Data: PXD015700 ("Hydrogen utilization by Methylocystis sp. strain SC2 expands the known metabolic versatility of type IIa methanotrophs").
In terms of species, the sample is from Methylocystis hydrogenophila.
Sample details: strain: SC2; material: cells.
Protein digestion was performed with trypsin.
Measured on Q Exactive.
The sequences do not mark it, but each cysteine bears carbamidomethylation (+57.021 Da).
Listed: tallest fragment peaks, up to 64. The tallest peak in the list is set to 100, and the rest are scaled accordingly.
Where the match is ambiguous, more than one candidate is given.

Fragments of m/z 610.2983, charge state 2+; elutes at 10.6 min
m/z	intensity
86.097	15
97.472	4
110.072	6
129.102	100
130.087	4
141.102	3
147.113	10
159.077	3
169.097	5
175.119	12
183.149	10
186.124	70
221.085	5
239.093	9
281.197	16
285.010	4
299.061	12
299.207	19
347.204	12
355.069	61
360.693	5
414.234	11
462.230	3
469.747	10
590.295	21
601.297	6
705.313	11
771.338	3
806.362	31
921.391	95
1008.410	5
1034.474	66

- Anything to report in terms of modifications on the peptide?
  None to report.

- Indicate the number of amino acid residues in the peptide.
  It has 11 residues.

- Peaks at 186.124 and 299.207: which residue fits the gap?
  A difference of 113.083 is observed; it matches leucine or isoleucine (L/I), residue mass 113.084.

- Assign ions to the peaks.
  - 175.12: y1 +R
- 347.20: y3 +TA
- 462.23: y4 +D
- 590.30: y5 +Q
- 705.31: y6 +D
- 806.36: y7 +T
- 921.39: y8 +D
- 1034.47: y9 +I
- 186.12: b2 +GK
- 299.21: b3 +I
- 414.23: b4 +D
- 169.10: b2-NH3
- 281.20: b3-H2O
- 601.30: precursor-H2O 2+
- 86.10: L/I immonium

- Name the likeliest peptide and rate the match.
  GKIDTDQDTAR
Estimated confidence: 99%
Other possibilities: none found

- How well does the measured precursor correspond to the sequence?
  The calculated m/z comes out at 610.2993, for an error of -1.6 ppm.

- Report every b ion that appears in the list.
  b2, b3 and b4.

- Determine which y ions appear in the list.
  y1, y3, y4, y5, y6, y7, y8 and y9.

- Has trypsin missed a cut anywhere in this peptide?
  Uncut after K2; total 1.